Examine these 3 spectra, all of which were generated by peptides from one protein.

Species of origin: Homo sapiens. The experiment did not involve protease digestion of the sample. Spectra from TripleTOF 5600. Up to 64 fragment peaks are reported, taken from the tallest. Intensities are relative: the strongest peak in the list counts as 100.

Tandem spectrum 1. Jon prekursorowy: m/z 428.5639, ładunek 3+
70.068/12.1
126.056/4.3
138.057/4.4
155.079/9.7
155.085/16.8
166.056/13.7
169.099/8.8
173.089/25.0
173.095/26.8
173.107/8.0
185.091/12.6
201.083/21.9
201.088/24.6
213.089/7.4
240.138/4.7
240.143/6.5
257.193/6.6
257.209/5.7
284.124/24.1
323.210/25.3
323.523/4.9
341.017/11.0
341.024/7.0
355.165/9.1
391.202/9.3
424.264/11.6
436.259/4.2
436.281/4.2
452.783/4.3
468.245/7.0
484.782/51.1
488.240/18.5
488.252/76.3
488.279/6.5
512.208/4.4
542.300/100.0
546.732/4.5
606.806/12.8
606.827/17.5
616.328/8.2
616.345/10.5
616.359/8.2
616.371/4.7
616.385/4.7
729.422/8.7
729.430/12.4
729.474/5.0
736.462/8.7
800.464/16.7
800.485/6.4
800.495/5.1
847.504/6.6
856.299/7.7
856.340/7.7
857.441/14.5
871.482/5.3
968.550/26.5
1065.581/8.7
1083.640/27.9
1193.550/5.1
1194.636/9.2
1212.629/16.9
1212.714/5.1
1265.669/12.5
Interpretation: AEDPAALKPPKM[Oxidation]
Confidence: 99%
What each peak is: Imm-P (70.068), y1 (166.056), int PA (169.099), a2 (173.095), int DP-28 (185.091), b2 (201.088), int DP (213.089), int DPA (284.124), int KPP (323.210), y9^3+ (323.523), y3 (391.202), y8^2+ (436.259), y9-64^2+ (452.783), y9^2+ (484.782), y4 (488.252), y10^2+ (542.300), y11^2+ (606.827), y5 (616.345), y6 (729.430), y7 (800.464), y9 (968.550), y10-18 (1065.581), y11-18 (1194.636), y11 (1212.629)

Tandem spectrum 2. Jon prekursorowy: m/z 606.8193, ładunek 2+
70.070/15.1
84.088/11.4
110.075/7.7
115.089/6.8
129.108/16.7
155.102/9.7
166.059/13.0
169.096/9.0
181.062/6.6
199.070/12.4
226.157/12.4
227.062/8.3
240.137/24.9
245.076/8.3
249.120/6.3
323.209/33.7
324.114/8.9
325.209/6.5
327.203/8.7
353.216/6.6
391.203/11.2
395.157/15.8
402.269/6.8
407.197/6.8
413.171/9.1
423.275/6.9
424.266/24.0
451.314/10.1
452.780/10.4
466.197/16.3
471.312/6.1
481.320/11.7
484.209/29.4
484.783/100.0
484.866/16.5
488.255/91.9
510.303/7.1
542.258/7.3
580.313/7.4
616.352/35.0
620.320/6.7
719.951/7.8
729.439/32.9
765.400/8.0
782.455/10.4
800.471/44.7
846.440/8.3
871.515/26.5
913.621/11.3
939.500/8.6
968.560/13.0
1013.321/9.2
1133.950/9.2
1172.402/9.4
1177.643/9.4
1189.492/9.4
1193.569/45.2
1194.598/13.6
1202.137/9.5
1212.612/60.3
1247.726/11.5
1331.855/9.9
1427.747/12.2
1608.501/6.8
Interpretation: EDPAALKPPKM[Oxidation]
Confidence: 99%
What each peak is: int KP (226.157), b2-18 (227.062), int PAA (240.137), b2 (245.076), int KPP (323.209), b3-18 (324.114), y3-64 (327.203), y3 (391.203), b4-18 (395.157), b4 (413.171), b5-18 (466.197), b5 (484.209), y9^2+ (484.783), y4 (488.255), y5 (616.352), y6 (729.439), y7 (800.471), y8 (871.515), y9 (968.560)

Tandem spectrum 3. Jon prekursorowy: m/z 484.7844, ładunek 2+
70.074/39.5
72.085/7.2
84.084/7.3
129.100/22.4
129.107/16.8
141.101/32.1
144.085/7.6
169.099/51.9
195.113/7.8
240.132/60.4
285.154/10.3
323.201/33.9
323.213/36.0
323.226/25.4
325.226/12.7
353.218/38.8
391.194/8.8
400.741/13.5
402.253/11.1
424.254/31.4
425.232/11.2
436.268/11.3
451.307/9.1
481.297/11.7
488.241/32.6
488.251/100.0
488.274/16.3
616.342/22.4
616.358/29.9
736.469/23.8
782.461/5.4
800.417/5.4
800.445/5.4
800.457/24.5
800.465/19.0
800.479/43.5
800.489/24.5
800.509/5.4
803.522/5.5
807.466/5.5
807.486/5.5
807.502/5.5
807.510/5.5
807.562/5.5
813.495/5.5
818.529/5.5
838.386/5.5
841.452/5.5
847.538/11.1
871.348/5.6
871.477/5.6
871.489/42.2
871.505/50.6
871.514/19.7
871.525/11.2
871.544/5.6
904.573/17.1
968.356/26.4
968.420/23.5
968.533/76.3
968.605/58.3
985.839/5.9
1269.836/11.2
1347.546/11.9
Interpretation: PAALKPPKM[Oxidation]
Confidence: 99%
What each peak is: a2 (141.101), b2 (169.099), b3 (240.132), b4 (353.218), y3 (391.194), y7^2+ (400.741), b8^2+ (402.253), y4-64 (424.254), y4 (488.251), y5 (616.342), y7-64 (736.469), y7 (800.465), b8 (803.522), y8-64 (807.502), y8 (871.505)

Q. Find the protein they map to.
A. Putative monooxygenase p33MONOX (KIAA1191, Q96A73).

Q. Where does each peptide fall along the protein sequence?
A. AEDPAALKPPKM (264-275), EDPAALKPPKM (265-275), PAALKPPKM (267-275).

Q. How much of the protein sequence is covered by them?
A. Residue count: 12 covered of 305 total (4%).